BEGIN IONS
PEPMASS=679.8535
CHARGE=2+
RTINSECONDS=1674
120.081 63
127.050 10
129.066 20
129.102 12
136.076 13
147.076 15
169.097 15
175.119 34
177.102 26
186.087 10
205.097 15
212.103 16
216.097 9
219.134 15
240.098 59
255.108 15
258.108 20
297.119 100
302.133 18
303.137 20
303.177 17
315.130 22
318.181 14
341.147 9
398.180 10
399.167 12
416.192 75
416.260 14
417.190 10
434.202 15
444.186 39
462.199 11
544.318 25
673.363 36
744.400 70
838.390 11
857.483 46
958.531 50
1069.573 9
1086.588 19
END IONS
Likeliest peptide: GSQQTLAEQLQR
Posterior probability: 99%
Could also be: none close
Modifications: none
Molecular formula: C55H95N19O21
Mass error: -1.9 ppm
Explained intensity: 33%
Bond coverage: 9 of 11
Species: Mus musculus
Precursor neutral mass: 1357.692 Da
Cleavage: one end was not made by the enzyme
Interpreted peaks: [(744.40, "y6"), (958.53, "y8"), (857.48, "y7"), (673.36, "y5"), (175.12, "y1"), (544.32, "y4"), (1086.59, "y9"), (303.18, "y2"), (255.11, "b3-18"), (416.26, "y3"), (127.05, "b2-18")]

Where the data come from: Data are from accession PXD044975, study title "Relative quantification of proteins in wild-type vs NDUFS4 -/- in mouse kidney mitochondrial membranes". The sample comes from Mus musculus. Experimental condition: material: kidney mitochondrial membranes; genotype: wild type; health: healthy; time: age 4-5 weeks. Digested with trypsin. Spectra were acquired by HCD fragmentation; the instrument was Q Exactive HF.